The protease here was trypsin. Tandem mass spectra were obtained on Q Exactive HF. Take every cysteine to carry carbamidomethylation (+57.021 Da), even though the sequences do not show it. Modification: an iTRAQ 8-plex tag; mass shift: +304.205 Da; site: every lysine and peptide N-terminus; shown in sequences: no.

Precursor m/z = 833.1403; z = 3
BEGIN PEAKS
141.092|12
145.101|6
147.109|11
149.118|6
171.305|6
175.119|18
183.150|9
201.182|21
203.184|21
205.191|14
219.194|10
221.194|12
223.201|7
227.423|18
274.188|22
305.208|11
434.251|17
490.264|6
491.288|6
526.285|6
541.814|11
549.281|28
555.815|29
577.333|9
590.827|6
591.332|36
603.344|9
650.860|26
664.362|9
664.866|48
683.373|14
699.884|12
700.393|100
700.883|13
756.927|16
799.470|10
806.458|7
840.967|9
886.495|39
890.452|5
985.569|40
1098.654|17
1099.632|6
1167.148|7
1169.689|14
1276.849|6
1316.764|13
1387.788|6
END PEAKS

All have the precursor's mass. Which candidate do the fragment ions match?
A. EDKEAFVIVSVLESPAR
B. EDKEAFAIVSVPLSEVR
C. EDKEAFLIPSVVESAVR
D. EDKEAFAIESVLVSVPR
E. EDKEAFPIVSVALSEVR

Candidate B, EDKEAFAIVSVPLSEVR. Counting the matched b and y ions gives 10 for A, 20 for B, 11 for C, 14 for D and 13 for E.

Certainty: 98%
Fragment ions: 175.119 (y1) | 274.188 (y2) | 434.251 (b1) | 490.264 (y4) | 491.288 (b3++) | 526.285 (internal PLSEV) | 549.281 (b2) | 555.815 (b4++) | 591.332 (b5++) | 603.344 (y5) | 664.866 (b6++) | 683.373 (y6-NH3) | 700.393 (y6) | 756.927 (b8++) | 799.470 (y7) | 806.458 (b9++) | 840.967 (b10-H2O++) | 886.495 (y8) | 985.569 (y9) | 1098.654 (y10) | 1169.689 (y11) | 1316.764 (y12) | 1387.788 (y13)